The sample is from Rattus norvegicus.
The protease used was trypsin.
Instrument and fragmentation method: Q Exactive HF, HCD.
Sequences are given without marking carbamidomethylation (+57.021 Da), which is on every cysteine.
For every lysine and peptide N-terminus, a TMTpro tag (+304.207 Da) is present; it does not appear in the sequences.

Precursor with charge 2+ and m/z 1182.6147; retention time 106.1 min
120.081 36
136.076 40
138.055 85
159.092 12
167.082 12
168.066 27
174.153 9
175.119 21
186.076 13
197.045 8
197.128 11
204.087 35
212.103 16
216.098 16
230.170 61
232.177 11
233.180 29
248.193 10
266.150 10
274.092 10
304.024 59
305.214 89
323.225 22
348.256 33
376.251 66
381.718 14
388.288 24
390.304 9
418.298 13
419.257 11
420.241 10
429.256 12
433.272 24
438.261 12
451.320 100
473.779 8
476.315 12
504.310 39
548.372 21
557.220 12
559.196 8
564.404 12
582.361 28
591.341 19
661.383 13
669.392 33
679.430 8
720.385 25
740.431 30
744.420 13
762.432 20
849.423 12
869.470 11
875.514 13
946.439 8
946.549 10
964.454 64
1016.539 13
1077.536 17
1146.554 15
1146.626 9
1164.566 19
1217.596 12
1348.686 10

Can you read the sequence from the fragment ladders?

The precursor at m/z 1182.6147, charge 2+, has a neutral mass of 2363.215 Da.

y ions in order from the C-terminus, measured from water plus a proton (19.018):
y1 451.320: +432.302 = K(+304.21)
y2 582.361: +131.041 = M
y3 669.392: +87.031 = S
y4 740.431: +71.039 = A
y5 869.470: +129.039 = E
y6 1016.539: +147.069 = F
From the last y ion to the whole peptide (MH+): 1347.68 = a gap (residues unknown)

Reading the b ions from the N-terminus, with a proton (1.007) as the start:
b1 376.251: +375.244 = A with the terminal +304.21
b2 504.310: +128.059 = Q
b3 591.341: +87.031 = S
b4 720.385: +129.044 = E
b5 849.423: +129.038 = E
b6 964.454: +115.031 = D
b7 1077.536: +113.082 = L/I
b8 1164.566: +87.030 = S
b10 1348.686: +184.120 = a mass that would fit A + L/I

Partial sequence: AQSEEDLS<gap 184.120>FEASMK. Each L may be isoleucine.

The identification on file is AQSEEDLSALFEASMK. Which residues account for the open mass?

Gap 184.120 -> AL (184.121)
Calculated mass 2363.218 Da; observed 2363.215 Da.

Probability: 0.99
What each peak is:
y1 451.320
tag ion 305.214
b1 376.251
b6 964.454
b2 504.310
immonium F 120.081
y3 669.392
a1 348.256
y4 740.431
y2 582.361
b4 720.385
b3 591.341
b8 1164.566
b7 1077.536
internal-QS 216.098
b8-H2O 1146.554
y6 1016.539
b9-H2O 1217.596
b5 849.423
a2 476.315
y5 869.470
b10 1348.686
b6-H2O 946.439